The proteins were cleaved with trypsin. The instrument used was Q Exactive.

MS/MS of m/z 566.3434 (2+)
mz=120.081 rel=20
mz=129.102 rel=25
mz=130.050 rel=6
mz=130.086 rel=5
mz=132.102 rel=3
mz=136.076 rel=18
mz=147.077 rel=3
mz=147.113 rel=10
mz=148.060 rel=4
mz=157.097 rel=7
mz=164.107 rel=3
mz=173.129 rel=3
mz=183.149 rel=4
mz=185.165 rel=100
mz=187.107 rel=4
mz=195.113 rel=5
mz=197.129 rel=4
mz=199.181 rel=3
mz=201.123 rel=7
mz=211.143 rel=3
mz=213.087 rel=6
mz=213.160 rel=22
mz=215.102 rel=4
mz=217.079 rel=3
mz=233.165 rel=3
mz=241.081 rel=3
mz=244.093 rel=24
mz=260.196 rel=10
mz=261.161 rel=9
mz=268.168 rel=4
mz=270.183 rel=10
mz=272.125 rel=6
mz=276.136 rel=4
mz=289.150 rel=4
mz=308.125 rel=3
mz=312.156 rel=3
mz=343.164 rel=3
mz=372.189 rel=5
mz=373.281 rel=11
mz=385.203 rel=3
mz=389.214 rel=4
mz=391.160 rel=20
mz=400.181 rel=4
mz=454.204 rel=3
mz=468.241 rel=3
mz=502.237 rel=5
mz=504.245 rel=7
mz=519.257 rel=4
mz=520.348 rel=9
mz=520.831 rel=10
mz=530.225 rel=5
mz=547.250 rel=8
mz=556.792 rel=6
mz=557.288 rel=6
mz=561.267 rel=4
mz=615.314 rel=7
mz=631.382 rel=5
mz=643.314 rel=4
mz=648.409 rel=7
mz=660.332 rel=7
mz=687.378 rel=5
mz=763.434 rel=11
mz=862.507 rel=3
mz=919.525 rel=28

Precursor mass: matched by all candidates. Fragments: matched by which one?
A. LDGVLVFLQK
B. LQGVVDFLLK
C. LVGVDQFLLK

Candidate C, LVGVDQFLLK. The counts of b and y ions that match are 2 for A, 4 for B and 10 for C.

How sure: 0.99
Fragment matches: 120.081: Imm-F; 129.102: y(1)-H2O+; 130.086: y(1)-NH3+; 147.113: y(1)+; 157.097: internal VG; 185.165: a(2)+; 187.107: internal VD-CO; 213.160: b(2)+; 215.102: internal VD; 233.165: internal FL-CO; 244.093: internal DQ; 260.196: y(2)+; 261.161: internal FL; 270.183: b(3)+; 272.125: internal GVD; 276.136: internal QF; 343.164: internal VDQ; 373.281: y(3)+; 391.160: internal DQF; 400.181: internal GVDQ; 504.245: internal DQFL; 520.348: y(4)+; 631.382: y(5)-NH3+; 648.409: y(5)+; 763.434: y(6)+; 862.507: y(7)+; 919.525: y(8)+